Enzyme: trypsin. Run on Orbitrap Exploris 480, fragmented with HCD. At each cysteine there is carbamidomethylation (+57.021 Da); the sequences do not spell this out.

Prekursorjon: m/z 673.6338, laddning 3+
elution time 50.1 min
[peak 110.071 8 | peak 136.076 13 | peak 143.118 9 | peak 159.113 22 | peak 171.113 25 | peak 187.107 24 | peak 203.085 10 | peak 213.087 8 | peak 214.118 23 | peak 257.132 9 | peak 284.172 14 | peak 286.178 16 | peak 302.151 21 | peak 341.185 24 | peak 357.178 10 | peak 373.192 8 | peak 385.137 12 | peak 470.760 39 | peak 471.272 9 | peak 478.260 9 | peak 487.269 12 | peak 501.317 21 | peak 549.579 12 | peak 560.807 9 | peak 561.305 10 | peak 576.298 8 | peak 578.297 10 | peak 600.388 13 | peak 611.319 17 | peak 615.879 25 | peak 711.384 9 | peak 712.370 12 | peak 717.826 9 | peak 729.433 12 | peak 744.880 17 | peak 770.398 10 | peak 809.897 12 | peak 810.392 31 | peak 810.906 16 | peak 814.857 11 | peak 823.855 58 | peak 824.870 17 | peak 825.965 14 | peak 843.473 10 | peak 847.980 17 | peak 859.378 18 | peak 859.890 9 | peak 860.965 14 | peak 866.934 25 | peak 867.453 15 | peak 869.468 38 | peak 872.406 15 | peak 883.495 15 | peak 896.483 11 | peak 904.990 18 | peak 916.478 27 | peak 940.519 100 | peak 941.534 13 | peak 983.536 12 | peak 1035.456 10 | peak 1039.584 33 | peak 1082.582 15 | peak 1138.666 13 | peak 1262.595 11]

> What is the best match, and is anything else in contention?
* VAMAPDGN[Deamidated]GGLYCALEDHK (confidence 0.95)

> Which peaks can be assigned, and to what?
mz,ion
823.855,y15(2+)
171.113,b2
302.151,b3
859.378,y16(2+)
872.406,y7
284.172,y2
136.076,immonium Y
712.370,y6
385.137,internal PDGN[Deamidated]
814.857,y15-18(2+)
1262.595,y11
1035.456,y8
143.118,a2
717.826,y13(2+)
110.071,immonium H
373.192,b4

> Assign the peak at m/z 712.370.
The signal at m/z 712.370 corresponds to y6, namely the last 6 residues (ALEDHK), charge 1+.

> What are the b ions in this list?
b2, b3 and b4.

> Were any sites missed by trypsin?
Missed cleavages: none.

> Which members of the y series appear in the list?
y2, y6, y7, y8, y11, y13, y15 and y16.